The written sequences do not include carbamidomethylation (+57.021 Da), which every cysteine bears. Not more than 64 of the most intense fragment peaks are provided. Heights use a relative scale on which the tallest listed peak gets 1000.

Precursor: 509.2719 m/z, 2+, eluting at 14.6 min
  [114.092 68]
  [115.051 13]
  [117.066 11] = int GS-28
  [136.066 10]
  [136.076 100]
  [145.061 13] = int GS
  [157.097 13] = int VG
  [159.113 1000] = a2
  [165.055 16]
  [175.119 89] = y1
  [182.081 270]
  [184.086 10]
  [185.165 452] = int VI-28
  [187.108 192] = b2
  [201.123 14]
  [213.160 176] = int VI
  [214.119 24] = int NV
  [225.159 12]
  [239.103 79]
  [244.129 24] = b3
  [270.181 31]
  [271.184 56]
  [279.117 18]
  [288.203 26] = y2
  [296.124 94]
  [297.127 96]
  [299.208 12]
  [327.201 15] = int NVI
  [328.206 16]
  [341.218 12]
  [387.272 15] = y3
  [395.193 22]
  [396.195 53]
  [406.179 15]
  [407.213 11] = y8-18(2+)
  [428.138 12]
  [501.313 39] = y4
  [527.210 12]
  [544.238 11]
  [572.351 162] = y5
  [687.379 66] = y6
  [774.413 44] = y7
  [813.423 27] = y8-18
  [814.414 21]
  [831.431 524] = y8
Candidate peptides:
- SVGSDANVIR (confidence 99%)
Chemical formula: C41H72N14O16; Monoisotopic mass: 1016.5251 Da; Precursor error: +4.1 ppm; Intensity explained: 73%; Bonds covered: 8 of 9

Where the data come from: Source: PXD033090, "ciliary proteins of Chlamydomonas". This sample is of Chlamydomonas reinhardtii origin. The study asks how different transition zone proteins control the protein composition of cilia in Chlamydomonas reinhardtii. Cilia were isolated from wild type and three transition zone mutants (tctn1, cep290, nphp4) and profiled by label-free proteomics. Sample details: strain: 21gr (CC-1690, mt+); genotype: wild type; material: cilia. Protease for the digest: trypsin. The fragmentation method was HCD, and the measurements were made on Q Exactive HF.